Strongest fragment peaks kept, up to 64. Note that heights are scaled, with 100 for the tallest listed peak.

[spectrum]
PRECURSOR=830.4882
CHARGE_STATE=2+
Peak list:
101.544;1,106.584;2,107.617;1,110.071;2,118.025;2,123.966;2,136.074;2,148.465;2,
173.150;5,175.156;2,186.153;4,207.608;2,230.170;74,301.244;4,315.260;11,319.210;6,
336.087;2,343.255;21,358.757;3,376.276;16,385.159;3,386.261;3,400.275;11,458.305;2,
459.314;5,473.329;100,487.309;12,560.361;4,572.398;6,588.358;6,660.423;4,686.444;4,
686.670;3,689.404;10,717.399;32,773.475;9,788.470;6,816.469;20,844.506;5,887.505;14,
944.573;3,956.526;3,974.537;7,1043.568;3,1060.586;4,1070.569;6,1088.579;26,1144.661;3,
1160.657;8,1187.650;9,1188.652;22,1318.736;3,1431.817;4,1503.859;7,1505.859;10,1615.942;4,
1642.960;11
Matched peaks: 230.170 (cleaved tag), 315.260 (a1+), 343.255 (b1+), 376.276 (y1+), 400.275 (b2+), 459.314 (a3+), 473.329 (y2+), 487.309 (b3+), 560.361 (a4+), 572.398 (y3+), 588.358 (b4+), 686.444 (y4+), 689.404 (a5+), 717.399 (b5+), 773.475 (y5+), 788.470 (a6+), 816.469 (b6+), 844.506 (y6+), 887.505 (b7+), 956.526 (b8-H2O+), 974.537 (b8+), 1060.586 (a9+), 1070.569 (b9-H2O+), 1088.579 (b9+), 1187.650 (b10+)
Putative peptide: [TMT6plex]-LGSTEVASNVPK[TMT6plex]
Chance of being right: 99%
Other possibilities: -
Modifications: a TMT 6/10/11-plex tag on the N-terminus and a TMT 6/10/11-plex tag on K12
Calculated mass: 1658.9609 Da
Matched intensity: 76%
Cleavages seen: 11 of 11
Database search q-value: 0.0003
Precursor neutral mass: 1658.962 Da
Order not shown by the fragments: none

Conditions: Source organism: Canis lupus familiaris. Sample conditions: strain: MDCK-II. Digestion protease: trypsin. Instrument of acquisition: Orbitrap Fusion Lumos.